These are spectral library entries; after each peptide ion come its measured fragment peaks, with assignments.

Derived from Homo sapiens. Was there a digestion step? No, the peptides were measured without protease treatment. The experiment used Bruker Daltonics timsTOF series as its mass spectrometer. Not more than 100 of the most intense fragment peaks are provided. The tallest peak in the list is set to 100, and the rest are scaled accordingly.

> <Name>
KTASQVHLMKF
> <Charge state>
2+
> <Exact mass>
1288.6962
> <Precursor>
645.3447
    294.174 [2] y2
    336.047 [2]
    377.208 [5]
    398.985 [2]
    433.239 [2] b8^2+
    435.214 [1]
    439.155 [1]
    454.219 [2]
    462.256 [2]
    462.966 [1]
    466.196 [1]
    470.216 [3]
    496.258 [2]
    512.256 [2]
    516.280 [3] b5
    518.256 [2]
    522.274 [2] y9-NH3^2+
    530.781 [2] y9^2+
    538.306 [3] y4
    553.814 [2] b10-H2O^2+
    565.308 [1]
    565.618 [2]
    568.727 [2]
    569.338 [2]
    570.767 [3]
    572.317 [4]
    579.287 [1]
    579.798 [5]
    581.808 [3]
    583.368 [2]
    585.293 [1]
    591.741 [2]
    598.303 [4] b6-NH3
    603.331 [2]
    607.318 [4]
    615.341 [6] b6
    624.313 [4]
    628.314 [2]
    636.342 [5] precursor-H2O^2+
    647.832 [3]
    648.042 [1]
    651.287 [2]
    673.284 [2]
    674.340 [3]
    675.362 [4] y5
    676.355 [1] y5 13C
    695.012 [3]
    713.850 [2]
    724.399 [1] a7
    728.421 [2]
    752.390 [9] b7
    759.369 [2]
    759.785 [1]
    760.859 [2]
    769.365 [3]
    773.351 [2]
    774.430 [1] y6
    799.333 [2]
    806.219 [1]
    809.335 [2]
    813.305 [2]
    821.457 [1]
    825.451 [1]
    838.492 [1]
    849.450 [6]
    852.478 [2]
    859.493 [1]
    865.481 [6] b8
    880.483 [2]
    895.475 [7]
    918.437 [4]
    932.167 [1]
    945.486 [2]
    960.506 [2]
    969.530 [1]
    975.480 [3]
    979.293 [1]
    987.488 [4]
    990.499 [2]
    996.520 [17] b9
    1015.504 [2]
    1021.256 [2]
    1029.451 [2]
    1037.440 [2]
    1054.497 [3]
    1060.552 [9] y9
    1067.022 [2]
    1098.430 [2]
    1103.512 [3]
    1124.143 [1]
    1124.610 [13] b10
    1140.569 [2]
    1161.595 [6] y10
    1171.603 [2]
    1190.622 [4]
    1206.565 [2]
    1212.625 [13]
    1245.603 [2]
    1272.669 [15]
    1289.691 [100] precursor
Match probability: 99%

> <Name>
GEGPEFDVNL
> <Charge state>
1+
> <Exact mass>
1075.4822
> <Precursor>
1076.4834
    244.119 [4]
    284.117 [6]
    346.175 [4]
    374.171 [8] internal-PEF
    390.155 [6]
    391.151 [4]
    395.156 [5]
    402.238 [3]
    429.183 [4]
    434.167 [4]
    447.143 [5]
    452.165 [18]
    461.173 [4]
    463.197 [7]
    470.193 [10] b5
    476.193 [5]
    481.133 [4]
    489.197 [21] internal-PEFD
    492.193 [4]
    503.221 [4]
    514.230 [5]
    516.196 [4]
    518.218 [6]
    521.258 [19]
    524.220 [6]
    526.224 [5]
    528.203 [4]
    532.173 [4]
    539.219 [6]
    542.238 [6]
    546.217 [17]
    548.235 [5]
    549.203 [11]
    558.266 [7]
    559.205 [6]
    563.250 [5]
    567.178 [10]
    569.240 [5]
    571.250 [7]
    578.327 [6]
    581.238 [6]
    588.255 [9] internal-PEFDV
    589.258 [16] a6
    592.214 [5]
    599.242 [22] b6-H2O
    601.243 [8]
    604.172 [4]
    607.308 [30] y5
    608.290 [11]
    611.251 [7]
    617.253 [70] b6
    628.058 [6]
    632.270 [4]
    639.271 [4]
    644.231 [7]
    645.281 [26]
    647.238 [6]
    650.027 [9]
    658.246 [5]
    661.108 [4]
    665.333 [4]
    666.260 [7]
    675.253 [10]
    684.282 [13]
    687.295 [7]
    696.260 [10]
    703.291 [5]
    705.286 [6]
    714.268 [36] b7-H2O
    716.337 [9]
    732.278 [36] b7
    756.313 [5]
    759.315 [4]
    774.353 [6]
    785.327 [9]
    797.348 [4]
    803.348 [24] a8
    813.339 [24] b8-H2O
    831.348 [100] b8
    833.367 [41]
    839.368 [5]
    846.330 [5]
    851.291 [4]
    855.384 [7]
    873.391 [5] y8-NH3
    884.365 [4]
    890.427 [36] y8
    894.389 [8]
    912.380 [5]
    917.388 [11] a9
    928.374 [8] b9-NH3
    930.352 [4]
    945.390 [41] b9
    947.408 [35]
    963.409 [6]
    1014.425 [6]
    1031.472 [6]
    1041.470 [17]
    1058.470 [18] precursor-H2O
    1059.463 [37] precursor-NH3
Match probability: 99%

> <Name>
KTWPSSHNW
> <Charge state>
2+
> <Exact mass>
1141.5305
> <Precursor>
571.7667
    251.145 [10]
    312.145 [6]
    319.131 [5] y2
    343.165 [4]
    372.197 [9]
    398.203 [4] b3-H2O
    404.217 [3]
    409.180 [3] internal-PSSH
    416.223 [4] b3
    427.168 [4]
    436.202 [3]
    439.168 [5] y3-NH3
    456.192 [7] y3
    457.212 [10] y7^2+
    460.733 [3] b8-H2O^2+
    461.207 [5] b8-NH3^2+
    468.236 [10]
    479.212 [5]
    491.195 [3]
    514.254 [7]
    523.220 [12] internal-PSSHN
    535.269 [4]
    543.227 [5] y4
    548.724 [4]
    551.263 [4]
    554.774 [8]
    562.289 [6]
    582.208 [4]
    595.261 [8]
    600.318 [6] b5
    603.212 [4]
    630.259 [10] y5
    640.301 [4]
    652.319 [5]
    655.300 [4]
    659.299 [4]
    663.333 [7]
    668.319 [5]
    669.334 [11] b6-H2O
    679.306 [4]
    681.335 [6]
    682.284 [5]
    687.335 [7] b6
    696.290 [4]
    698.309 [9]
    709.306 [7] y6-H2O
    710.298 [10] y6-NH3
    723.318 [4]
    727.312 [100] y6
    751.348 [4]
    753.360 [4]
    763.378 [4]
    766.328 [5]
    767.340 [12]
    771.356 [5]
    780.360 [3]
    782.362 [8]
    784.392 [7]
    786.396 [4]
    792.388 [8]
    796.396 [9] a7
    800.442 [3]
    806.372 [14] b7-H2O
    808.382 [7]
    810.398 [10]
    812.439 [5]
    815.406 [7]
    824.400 [11] b7
    828.392 [5]
    832.410 [5]
    849.393 [4]
    854.357 [3]
    892.361 [8]
    894.383 [20]
    896.373 [6] y7-NH3
    904.392 [4]
    913.393 [40] y7
    926.448 [3]
    938.441 [24] b8
    939.433 [10] b8 13C
    943.438 [12]
    947.458 [10]
    954.443 [4]
    957.461 [5]
    960.435 [5]
    971.450 [3]
    987.423 [10]
    997.418 [6] y8-NH3
    1007.461 [4]
    1011.390 [6]
    1011.443 [10]
    1014.442 [20] y8
    1064.514 [6]
    1079.530 [9]
    1083.446 [4]
    1084.443 [12]
    1097.518 [16]
    1124.524 [39]
    1143.530 [49]
    1221.594 [6]
Match probability: 99%

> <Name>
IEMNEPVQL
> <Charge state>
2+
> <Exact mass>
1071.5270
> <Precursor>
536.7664
    242.145 [6] y2-H2O
    244.102 [3]
    260.157 [5] y2
    323.140 [4]
    324.179 [2]
    325.181 [12] internal-PVQ
    340.153 [4]
    354.147 [2]
    358.125 [3]
    359.218 [4]
    375.133 [16] internal-EMN
    385.167 [3]
    388.131 [2]
    397.204 [3]
    407.705 [4]
    412.212 [2]
    423.194 [4]
    425.185 [9]
    428.164 [3]
    437.207 [3]
    439.251 [10] y4-NH3
    440.222 [6]
    442.201 [4]
    443.172 [7]
    449.200 [3]
    453.199 [3]
    455.160 [4]
    456.277 [19] y4
    460.218 [4] a4
    469.145 [7]
    471.174 [8]
    479.684 [4]
    485.253 [15]
    486.166 [19]
    488.214 [13] b4
    497.137 [3]
    504.169 [11] internal-EMNE
    514.159 [3]
    516.251 [2]
    528.197 [4]
    539.272 [3]
    543.259 [6]
    550.267 [5]
    554.230 [7]
    556.222 [5]
    563.240 [2]
    566.195 [6]
    567.310 [6] y5-H2O
    569.248 [5]
    571.250 [5]
    572.250 [9]
    585.302 [4]
    589.257 [14] a5
    591.634 [2]
    593.331 [3]
    599.251 [5] b5-H2O
    600.225 [18] b5-NH3
    617.254 [100] b5
    617.806 [3]
    619.262 [6]
    625.282 [3]
    629.232 [5]
    634.314 [2]
    651.271 [2]
    653.296 [2]
    668.353 [6]
    669.290 [3]
    671.298 [11]
    679.266 [4]
    681.341 [3] y6-H2O
    682.296 [5]
    684.333 [11]
    685.388 [2]
    696.301 [3] b6-H2O
    697.279 [9] b6-NH3
    699.309 [28]
    707.315 [4]
    713.233 [8]
    714.307 [30] b6
    720.337 [3]
    727.304 [4]
    747.336 [5]
    766.368 [3]
    768.350 [11]
    785.381 [10] a7
    793.355 [3]
    796.344 [8] b7-NH3
    808.394 [3]
    813.375 [46] b7
    828.354 [2]
    829.427 [3]
    830.406 [8] y7
    870.402 [2]
    896.399 [9]
    916.332 [3]
    924.401 [7] b8-NH3
    941.433 [8] b8
    943.426 [3]
    959.428 [5] y8
    1071.434 [16]
Match probability: 99%

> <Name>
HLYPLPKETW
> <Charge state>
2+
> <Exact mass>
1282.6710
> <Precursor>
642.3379
    223.153 [3] a2
    251.135 [11]
    286.129 [3]
    299.132 [3]
    306.137 [3] y2
    330.136 [5]
    332.097 [5]
    344.556 [3]
    355.190 [3] internal-PKE
    369.097 [3]
    396.195 [16] b3-H2O
    402.202 [3]
    405.226 [4]
    414.208 [14] b3
    417.198 [3]
    419.186 [3]
    424.258 [3]
    440.222 [3]
    451.704 [5]
    452.155 [3]
    456.240 [4] internal-PKET
    490.771 [3]
    494.764 [3]
    500.164 [3]
    503.751 [4]
    508.766 [3] y8-NH3^2+
    518.189 [4]
    525.213 [3]
    530.318 [3]
    535.926 [3]
    540.288 [6] b9^2+
    544.269 [3]
    547.309 [6]
    564.240 [3]
    565.326 [4] internal-PLPKE
    567.207 [3]
    578.120 [3]
    581.171 [5]
    588.334 [3]
    590.252 [3]
    592.781 [3]
    597.346 [4]
    599.341 [4]
    615.337 [3]
    620.336 [9]
    624.341 [34] b5
    626.824 [3]
    633.364 [9]
    635.765 [6]
    637.834 [3]
    652.270 [3]
    655.206 [3]
    659.415 [4]
    660.328 [32] y5
    666.375 [8] internal-PLPKET
    673.351 [4]
    679.339 [3]
    704.385 [9]
    710.375 [3]
    721.382 [14] b6
    722.407 [4]
    729.399 [6]
    738.421 [3]
    741.193 [3]
    761.418 [3]
    772.351 [3]
    773.423 [5] y6
    789.415 [6]
    795.407 [4]
    802.384 [4]
    816.763 [4]
    822.308 [3]
    830.437 [6]
    851.502 [5]
    861.484 [3]
    864.207 [3]
    870.470 [38] y7
    878.420 [3]
    897.449 [3]
    905.224 [8]
    912.511 [3]
    942.530 [10]
    951.311 [3]
    960.530 [3] b8-H2O
    978.544 [4] b8
    983.521 [3]
    995.490 [3]
    1002.493 [3]
    1029.587 [4]
    1033.524 [65] y8
    1053.487 [3]
    1057.529 [4]
    1061.579 [3] b9-H2O
    1068.493 [9]
    1097.609 [3]
    1099.472 [4]
    1100.608 [3]
    1133.578 [4]
    1283.659 [100] precursor
    1746.997 [5]
Match probability: 99%